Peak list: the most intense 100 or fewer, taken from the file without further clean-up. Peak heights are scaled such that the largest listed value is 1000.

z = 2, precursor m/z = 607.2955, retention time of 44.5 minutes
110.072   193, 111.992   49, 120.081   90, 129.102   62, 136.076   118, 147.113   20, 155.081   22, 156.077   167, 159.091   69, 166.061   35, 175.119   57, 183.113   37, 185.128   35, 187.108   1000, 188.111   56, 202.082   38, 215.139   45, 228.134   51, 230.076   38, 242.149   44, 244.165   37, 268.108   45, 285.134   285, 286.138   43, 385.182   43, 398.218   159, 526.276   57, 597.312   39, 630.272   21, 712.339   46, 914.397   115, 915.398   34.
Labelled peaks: y2 at 187.108, b2 at 285.134, b3 at 398.218, b4 at 526.276, b5 at 597.312, b6 at 712.339, b8 at 914.397, int. IQ at 242.149, immonium H at 110.072, immonium F at 120.081, y2 isotope at 188.111, b2 isotope at 286.138, b8 isotope at 915.398
Leading candidate: FHIQADSDIPA
Estimated confidence: 0.99
Close rivals: none found
Elemental formula: C54H80N14O18; Explained intensity: 69%; Protein: Transcriptional regulator, GntR family (Synpcc7942_0090, Q31S47); Order not fixed by the main ion series: F1-H2, S7-D8, P10-A11

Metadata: Sample origin: Synechococcus elongatus PCC 7942 = FACHB-805. Experimental condition: strain: PCC 7942; material: isolated thylakoid membranes; genotype: wild type; medium: BG11; treatment: growth light (40 µmol photons m-2 s-1); time: 14 days. Digested with trypsin. The mass spectrometer was Q Exactive.